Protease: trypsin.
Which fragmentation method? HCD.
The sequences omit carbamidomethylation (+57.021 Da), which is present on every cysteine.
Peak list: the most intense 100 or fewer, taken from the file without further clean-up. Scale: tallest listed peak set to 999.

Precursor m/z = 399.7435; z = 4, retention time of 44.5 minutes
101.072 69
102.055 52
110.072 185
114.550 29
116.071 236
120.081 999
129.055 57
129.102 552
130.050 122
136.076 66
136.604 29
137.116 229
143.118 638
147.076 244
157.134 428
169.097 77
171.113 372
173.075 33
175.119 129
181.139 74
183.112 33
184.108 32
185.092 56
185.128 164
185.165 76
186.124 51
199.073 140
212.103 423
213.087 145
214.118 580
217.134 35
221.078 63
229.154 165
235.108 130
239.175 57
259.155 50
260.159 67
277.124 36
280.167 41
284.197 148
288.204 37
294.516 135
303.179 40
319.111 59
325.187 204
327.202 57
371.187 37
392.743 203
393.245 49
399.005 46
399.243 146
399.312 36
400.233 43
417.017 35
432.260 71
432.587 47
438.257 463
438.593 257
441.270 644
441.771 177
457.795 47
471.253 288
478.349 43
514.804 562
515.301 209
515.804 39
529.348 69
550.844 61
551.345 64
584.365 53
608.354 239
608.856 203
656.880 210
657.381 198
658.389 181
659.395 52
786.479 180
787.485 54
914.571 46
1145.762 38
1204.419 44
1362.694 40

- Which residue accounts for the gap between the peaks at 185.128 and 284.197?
  A gap of 99.069 fits valine (V), residue mass 99.068.

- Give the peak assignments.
  y1 +R 175.119 | y2 +Q 303.179 | y4 +LL 529.348 | y6 +KE 786.479 | y7 +K 914.571 | y7(2+) 457.795 | y9(2+) +SV 550.844 | y10(2+) +D 608.354 | y11(2+) +P 656.880 | y11(3+) 438.257 | b2 +AL 185.128 | b3 +V 284.197 | a2 157.134 | Q immonium 101.072 | E immonium 102.055 | y11(3+) 13C 438.593 | y9(2+) 13C 551.345 | y10(2+) 13C 608.856 | y11(2+) 13C 657.381 | y6 13C 787.485

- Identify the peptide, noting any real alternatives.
  1) ALVPDSVKKELLQR, high